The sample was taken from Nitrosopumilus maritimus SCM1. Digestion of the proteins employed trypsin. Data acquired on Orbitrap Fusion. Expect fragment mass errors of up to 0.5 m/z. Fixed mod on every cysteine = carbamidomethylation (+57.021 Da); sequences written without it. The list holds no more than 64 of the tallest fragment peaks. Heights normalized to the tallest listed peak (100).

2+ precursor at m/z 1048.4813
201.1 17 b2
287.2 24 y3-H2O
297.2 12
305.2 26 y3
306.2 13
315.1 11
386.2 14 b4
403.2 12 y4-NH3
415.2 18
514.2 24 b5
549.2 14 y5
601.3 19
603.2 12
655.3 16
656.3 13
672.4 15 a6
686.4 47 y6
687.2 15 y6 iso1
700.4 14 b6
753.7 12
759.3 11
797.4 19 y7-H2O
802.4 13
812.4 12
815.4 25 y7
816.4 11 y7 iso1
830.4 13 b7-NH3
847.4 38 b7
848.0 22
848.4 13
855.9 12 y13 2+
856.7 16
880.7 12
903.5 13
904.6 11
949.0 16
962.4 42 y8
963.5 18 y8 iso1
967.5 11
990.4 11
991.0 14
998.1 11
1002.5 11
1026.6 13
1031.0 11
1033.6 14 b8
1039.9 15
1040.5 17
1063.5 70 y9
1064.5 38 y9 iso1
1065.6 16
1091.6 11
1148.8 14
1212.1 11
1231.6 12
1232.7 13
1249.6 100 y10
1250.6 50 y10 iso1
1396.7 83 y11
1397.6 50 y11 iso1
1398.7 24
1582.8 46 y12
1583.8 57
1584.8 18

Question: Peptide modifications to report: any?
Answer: No, there is none to report.

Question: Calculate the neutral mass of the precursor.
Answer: 2094.948 Da, i.e. (m/z − 1.00728) × 2.

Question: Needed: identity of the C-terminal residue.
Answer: K = lysine.

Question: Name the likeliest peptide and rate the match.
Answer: VTGQQWFWTFEHEDGTK
ID confidence: 0.99
Could also be: -

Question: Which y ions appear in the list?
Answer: y3, y5, y6, y7, y8, y9, y10, y11, y12 and y13.

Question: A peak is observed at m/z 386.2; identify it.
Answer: The ion observed at m/z 386.2 is b4. It represents the first 4 residues (VTGQ), charge 1+.

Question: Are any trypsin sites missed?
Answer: The peptide contains none.

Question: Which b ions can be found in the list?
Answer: b2, b4, b5, b6, b7 and b8.